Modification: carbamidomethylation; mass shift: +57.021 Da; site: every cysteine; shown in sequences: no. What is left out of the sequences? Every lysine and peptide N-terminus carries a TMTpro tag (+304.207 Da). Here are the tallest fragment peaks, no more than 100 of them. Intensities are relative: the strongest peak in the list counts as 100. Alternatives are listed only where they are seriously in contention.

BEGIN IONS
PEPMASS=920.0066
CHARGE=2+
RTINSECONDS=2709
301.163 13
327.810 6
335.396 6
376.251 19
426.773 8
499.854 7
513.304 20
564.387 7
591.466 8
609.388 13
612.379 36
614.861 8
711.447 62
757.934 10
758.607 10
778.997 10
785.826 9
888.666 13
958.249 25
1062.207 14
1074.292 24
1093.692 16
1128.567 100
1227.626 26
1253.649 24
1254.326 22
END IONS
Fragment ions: 1128.567 y7, 711.447 b4, 612.379 b3, 1227.626 y8, 513.304 b2, 376.251 b1, 609.388 y3
Proposed peptide: AHVVPCFDASK (confidence 0.99)
Precursor error: -1.1 ppm; Matched intensity: 54%; Bond coverage: 5 of 10; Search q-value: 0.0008; Neutral mass: 1837.999 Da

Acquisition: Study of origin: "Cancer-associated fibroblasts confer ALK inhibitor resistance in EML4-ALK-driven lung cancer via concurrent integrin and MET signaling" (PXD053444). The material is from Homo sapiens. Sample conditions: run type: fraction series; extract: whole proteome (no phospho-enrichment); tmt channels: vehicle (DMSO) or ALK inhibitor (AL1), monoculture or coculture with fibroblasts, 4 replicates each; fraction: 18. The peptides result from digestion with trypsin. Recorded on Q Exactive.